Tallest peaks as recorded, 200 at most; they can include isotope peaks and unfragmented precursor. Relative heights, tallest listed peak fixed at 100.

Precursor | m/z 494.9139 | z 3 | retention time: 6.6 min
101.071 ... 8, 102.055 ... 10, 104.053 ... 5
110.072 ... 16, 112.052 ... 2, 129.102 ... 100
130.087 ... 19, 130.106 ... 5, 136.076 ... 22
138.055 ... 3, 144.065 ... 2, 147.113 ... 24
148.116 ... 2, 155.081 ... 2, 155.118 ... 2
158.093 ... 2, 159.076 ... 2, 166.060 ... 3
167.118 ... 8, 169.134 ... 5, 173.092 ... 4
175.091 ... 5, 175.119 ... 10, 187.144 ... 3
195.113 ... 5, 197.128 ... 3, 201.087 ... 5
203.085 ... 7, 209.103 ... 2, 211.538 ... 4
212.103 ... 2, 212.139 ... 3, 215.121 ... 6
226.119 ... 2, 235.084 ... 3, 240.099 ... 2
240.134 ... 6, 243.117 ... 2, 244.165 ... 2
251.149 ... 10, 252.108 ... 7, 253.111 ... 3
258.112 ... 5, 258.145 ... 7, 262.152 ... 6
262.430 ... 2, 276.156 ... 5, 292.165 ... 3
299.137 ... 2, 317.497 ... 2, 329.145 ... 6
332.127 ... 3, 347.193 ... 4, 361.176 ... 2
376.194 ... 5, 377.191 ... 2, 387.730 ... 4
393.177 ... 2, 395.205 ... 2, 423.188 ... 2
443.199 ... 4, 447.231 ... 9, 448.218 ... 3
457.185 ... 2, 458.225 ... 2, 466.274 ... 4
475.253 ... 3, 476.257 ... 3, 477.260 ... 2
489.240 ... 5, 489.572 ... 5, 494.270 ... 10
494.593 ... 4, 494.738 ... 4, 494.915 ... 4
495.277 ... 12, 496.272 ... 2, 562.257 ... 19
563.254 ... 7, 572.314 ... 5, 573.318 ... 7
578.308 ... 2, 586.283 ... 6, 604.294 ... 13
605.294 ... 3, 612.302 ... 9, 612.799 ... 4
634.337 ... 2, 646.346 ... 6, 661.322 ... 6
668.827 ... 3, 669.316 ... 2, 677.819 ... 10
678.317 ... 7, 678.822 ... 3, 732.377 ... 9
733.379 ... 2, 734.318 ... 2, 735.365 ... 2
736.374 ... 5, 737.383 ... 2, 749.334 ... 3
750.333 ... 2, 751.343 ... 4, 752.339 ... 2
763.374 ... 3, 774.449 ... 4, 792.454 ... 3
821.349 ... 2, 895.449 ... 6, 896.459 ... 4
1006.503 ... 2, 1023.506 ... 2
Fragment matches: 147.113 [y_1 +K]; 276.156 [y_2 +E]; 347.193 [y_3 +A]; 475.253 [y_4 +Q]; 604.294 [y_5 +E]; 732.377 [y_6 +K]; 895.449 [y_7 +Y]; 1023.506 [y_8 +Q]; 612.302 [y_10²⁺ +AE]; 677.819 [y_11²⁺ +M]; 751.343 [b_6]; 129.102 [y_1-H2O]; 130.087 [y_1-NH3]; 258.145 [y_2-H2O]; 458.225 [y_4-NH3]; 586.283 [y_5-H2O]; 1006.503 [y_8-NH3]; 669.316 [y_11-NH3²⁺]; 243.117 [b_2-NH3]; 443.199 [b_4-NH3]; 734.318 [b_6-NH3]; 489.240 [prec-NH3³⁺]; 494.915 [prec³⁺]; 329.145 [int AEQ]; 332.127 [int MAE]; 101.071 [immonium Q]; 102.055 [immonium E]; 104.053 [immonium M]; 136.076 [immonium Y]; 130.106 [y_1-H2O 13C]; 148.116 [y_1 13C]; 489.572 [prec-NH3³⁺ 13C]; 605.294 [y_5 13C]; 612.799 [y_10²⁺ 13C]; 678.317 [y_11²⁺ 13C]; 678.822 [y_11²⁺ 13C2]; 733.379 [y_6 13C]; 896.459 [y_7 13C]
Peptide: KMAEQYKEQAEK
Certainty: 0.99
Lower-ranked matches: -
Precursor error: +1.0 ppm | Intensity explained: 51% | Protein: Myosin-11 (Myh11, O08638) | Protein's organism: Mus musculus | Observed mass: 1481.720 Da | Order taken from the database: A3-E4

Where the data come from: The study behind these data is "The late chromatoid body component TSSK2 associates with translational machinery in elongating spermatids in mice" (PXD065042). Species: Mus musculus. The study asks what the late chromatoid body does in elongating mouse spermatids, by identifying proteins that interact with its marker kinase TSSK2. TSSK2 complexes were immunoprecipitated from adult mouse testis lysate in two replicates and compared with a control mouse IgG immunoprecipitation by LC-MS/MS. Testis lysate in 1% Triton X-100; co-IP with anti-TSSK2 or mouse IgG on Protein G Dynabeads; on-bead digestion; nano-LC C18 40 min gradient; Q Exactive HF DDA top-10 HCD; Mascot/Proteome Discoverer search. The sample: strain: C57BL/6; material: testis lysate; treatment: anti-TSSK2 immunoprecipitation; extract: co-immunoprecipitation on Protein G beads. The protease here was trypsin. The spectra come from Q Exactive HF, and fragmentation was by HCD.